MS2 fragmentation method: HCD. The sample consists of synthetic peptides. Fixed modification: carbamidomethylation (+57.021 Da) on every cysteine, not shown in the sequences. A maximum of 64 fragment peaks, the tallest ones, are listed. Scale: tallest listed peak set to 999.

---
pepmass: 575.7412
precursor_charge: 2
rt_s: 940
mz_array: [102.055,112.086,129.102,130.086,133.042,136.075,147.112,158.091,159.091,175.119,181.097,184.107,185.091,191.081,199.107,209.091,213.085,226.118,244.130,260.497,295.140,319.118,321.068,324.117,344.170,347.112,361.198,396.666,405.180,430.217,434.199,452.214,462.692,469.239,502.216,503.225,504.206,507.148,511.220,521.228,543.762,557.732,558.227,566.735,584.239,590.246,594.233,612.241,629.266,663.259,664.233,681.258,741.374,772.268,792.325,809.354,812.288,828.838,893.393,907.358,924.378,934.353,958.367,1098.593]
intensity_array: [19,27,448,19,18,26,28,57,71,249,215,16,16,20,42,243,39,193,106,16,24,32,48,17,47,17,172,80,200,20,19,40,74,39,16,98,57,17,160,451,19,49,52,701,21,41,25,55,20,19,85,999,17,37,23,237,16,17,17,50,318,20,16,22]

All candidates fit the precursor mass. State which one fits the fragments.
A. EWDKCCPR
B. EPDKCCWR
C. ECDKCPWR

B

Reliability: very high, 99%
Ion assignments: 681.258 [y4+], 566.735 [prec-H2O++], 521.228 [y3+], 924.378 [y6+], 175.119 [y1+], 209.091 [b2-H2O+], 809.354 [y5+], 405.180 [y5++], 361.198 [y2+], 511.220 [y7++], 244.130 [internal DK], 664.233 [y4-NH3+], 396.666 [y5-NH3++], 462.692 [y6++], 159.091 [imm. W], 158.091 [y1-NH3+], 504.206 [y3-NH3+], 612.241 [b5-H2O+], 907.358 [y6-NH3+], 321.068 [internal CC], 344.170 [y2-NH3+], 199.107 [a2+], 452.214 [b4-H2O+], 213.085 [internal PD], 772.268 [b6-H2O+], 112.086 [imm. R-NH3], 792.325 [y5-NH3+], 102.055 [a1+], 133.042 [imm. C(cam)], 507.148 [internal CCW], 324.117 [b3-H2O+], 502.216 [y7-H2O++], 185.091 [internal PD-CO]